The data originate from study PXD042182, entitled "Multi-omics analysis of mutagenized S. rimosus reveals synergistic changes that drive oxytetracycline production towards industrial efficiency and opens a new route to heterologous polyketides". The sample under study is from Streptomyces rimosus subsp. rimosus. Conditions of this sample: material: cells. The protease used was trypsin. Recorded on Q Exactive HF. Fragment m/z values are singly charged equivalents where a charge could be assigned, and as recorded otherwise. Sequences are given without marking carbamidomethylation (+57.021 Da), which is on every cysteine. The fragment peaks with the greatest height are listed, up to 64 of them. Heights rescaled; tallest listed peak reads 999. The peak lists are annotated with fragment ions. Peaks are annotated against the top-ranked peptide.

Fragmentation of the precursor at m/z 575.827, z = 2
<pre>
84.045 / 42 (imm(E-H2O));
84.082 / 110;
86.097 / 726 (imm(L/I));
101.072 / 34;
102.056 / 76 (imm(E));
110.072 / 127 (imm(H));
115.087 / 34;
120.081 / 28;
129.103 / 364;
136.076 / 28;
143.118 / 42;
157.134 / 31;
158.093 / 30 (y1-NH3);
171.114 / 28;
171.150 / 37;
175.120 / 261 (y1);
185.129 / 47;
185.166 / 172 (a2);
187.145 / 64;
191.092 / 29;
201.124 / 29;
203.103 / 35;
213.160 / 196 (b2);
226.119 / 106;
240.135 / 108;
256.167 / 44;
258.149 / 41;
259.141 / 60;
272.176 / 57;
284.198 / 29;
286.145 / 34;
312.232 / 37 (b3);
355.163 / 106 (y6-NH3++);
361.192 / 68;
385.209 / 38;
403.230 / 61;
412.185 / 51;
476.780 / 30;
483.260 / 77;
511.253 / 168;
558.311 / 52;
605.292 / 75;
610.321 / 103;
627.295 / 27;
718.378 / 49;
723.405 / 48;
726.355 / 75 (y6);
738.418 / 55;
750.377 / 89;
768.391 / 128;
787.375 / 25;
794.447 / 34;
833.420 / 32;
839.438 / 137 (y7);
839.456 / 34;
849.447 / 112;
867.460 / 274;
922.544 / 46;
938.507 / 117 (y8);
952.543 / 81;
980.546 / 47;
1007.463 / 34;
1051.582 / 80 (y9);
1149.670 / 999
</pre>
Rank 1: VLVLVDEAHR - good, 90%
Mods: none
Calculated mass: 1149.6506 Da
Matched intensity: 34%
Protein: type I site-specific deoxyribonuclease (SRIMR7_20905, A0ABY3Z3S4)
Stretches of unproven order: V5-H9